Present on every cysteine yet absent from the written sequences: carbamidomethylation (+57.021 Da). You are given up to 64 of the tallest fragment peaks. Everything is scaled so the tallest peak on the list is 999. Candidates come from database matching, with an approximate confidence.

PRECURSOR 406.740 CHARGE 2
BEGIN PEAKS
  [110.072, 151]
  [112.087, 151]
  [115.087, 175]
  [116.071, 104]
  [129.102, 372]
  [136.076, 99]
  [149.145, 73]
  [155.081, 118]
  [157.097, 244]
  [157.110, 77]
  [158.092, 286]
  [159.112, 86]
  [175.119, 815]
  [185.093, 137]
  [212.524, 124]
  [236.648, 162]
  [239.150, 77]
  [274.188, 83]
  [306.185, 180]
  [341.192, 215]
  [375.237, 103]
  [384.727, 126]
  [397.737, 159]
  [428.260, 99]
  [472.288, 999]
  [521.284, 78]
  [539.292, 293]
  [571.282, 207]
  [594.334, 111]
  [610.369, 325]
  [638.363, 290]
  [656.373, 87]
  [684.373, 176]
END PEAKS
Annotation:
| m/z | ion |
|---|---|
| 175.12 | y1 +R |
| 274.19 | y2 +V |
| 375.24 | y3 +T |
| 472.29 | y4 +P |
| 236.65 | y4++ |
| 185.09 | b2 +[+27.9949]-GV |
| 341.19 | b3 +R |
| 539.29 | b5 +PT |
| 638.36 | b6 +V |
| 157.11 | y1-H2O |
| 158.09 | y1-NH3 |
| 306.19 | y5-NH3++ |
| 521.28 | b5-H2O |
| 157.10 | a2 |
| 610.37 | a6 |
| 397.74 | p-H2O++ |
| 112.09 | imm R-NH3 |
ID: [+27.9949]-GVRPTVR
Reliability: 85%
PTMs: formylation on the N-terminus
Calculated monoisotopic mass: 811.4664 Da
Explained intensity: 68%
Bond coverage: 5 of 6
Measured neutral mass: 811.465 Da
Order taken from the database: G1-V2

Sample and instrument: Digest: trypsin.